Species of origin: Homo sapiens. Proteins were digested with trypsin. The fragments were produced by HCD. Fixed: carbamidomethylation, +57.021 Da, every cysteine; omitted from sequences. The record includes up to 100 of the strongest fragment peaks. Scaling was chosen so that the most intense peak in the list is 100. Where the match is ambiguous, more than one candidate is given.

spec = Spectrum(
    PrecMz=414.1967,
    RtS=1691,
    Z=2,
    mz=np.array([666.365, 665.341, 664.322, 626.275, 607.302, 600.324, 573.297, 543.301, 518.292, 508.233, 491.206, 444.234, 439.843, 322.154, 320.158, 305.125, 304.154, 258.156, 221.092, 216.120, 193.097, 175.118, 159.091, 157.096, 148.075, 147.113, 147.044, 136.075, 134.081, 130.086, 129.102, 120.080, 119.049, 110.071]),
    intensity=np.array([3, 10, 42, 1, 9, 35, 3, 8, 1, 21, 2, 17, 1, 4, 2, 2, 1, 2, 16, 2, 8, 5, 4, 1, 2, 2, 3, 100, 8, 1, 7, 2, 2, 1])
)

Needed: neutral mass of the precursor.
826.379 Da, the result of (m/z minus 1.00728) times 2.

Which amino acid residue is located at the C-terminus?
Arginine, i.e. R.

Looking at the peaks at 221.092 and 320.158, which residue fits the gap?
The distance between the peaks is 99.066, which fits the residue mass of valine (V), 99.068.

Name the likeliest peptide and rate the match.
{"YGVWM[Oxidation]R": "99%"}

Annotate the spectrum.
internal GV-CO 129.102 | imm(Y) 136.075 | internal GV 157.096 | imm(W) 159.091 | y1+ 175.118 | a2+ 193.097 | b2+ 221.092 | y2-CH4SO+ 258.156 | y4++ 304.154 | y2-NH3+ 305.125 | b3+ 320.158 | y2+ 322.154 | y3-CH4SO+ 444.234 | y3-NH3+ 491.206 | y3+ 508.233 | y4-CH4SO+ 543.301 | y5-CH4SO+ 600.324 | y4+ 607.302 | y5+ 664.322

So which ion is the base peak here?
m/z 136.075 corresponds to imm(Y), i.e. the immonium ion of tyrosine.